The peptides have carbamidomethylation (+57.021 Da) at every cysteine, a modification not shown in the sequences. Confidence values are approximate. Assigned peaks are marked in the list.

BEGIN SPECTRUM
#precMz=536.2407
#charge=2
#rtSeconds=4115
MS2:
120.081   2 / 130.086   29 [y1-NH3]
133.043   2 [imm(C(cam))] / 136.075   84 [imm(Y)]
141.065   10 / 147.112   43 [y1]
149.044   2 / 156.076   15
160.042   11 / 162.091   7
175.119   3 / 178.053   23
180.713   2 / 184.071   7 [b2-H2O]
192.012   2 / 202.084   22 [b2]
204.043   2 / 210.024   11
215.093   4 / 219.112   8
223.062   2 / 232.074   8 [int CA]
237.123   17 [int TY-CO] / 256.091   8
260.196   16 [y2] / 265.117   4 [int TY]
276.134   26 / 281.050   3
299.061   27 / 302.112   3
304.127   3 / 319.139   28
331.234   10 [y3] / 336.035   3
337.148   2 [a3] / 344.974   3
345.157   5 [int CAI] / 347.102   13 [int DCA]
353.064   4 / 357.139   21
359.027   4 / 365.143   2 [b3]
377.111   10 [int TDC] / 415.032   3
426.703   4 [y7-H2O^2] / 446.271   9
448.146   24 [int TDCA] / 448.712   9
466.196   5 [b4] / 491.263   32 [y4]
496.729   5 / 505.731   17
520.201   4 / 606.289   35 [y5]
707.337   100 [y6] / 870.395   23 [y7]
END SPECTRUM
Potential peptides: {"[+43.0058]-GTYTDCAIK": "85%"}
Modifications: carbamylation on the N-terminus; Explained intensity: 64%; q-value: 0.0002; Protein match: Collagen alpha-1(VI) chain (COL6A1, P12109); Residues: 126-134; Taxon: Homo sapiens; Neutral mass: 1070.467 Da

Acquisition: The sample was sourced from Homo sapiens. For digestion, trypsin was used. Acquisition was done on Q Exactive.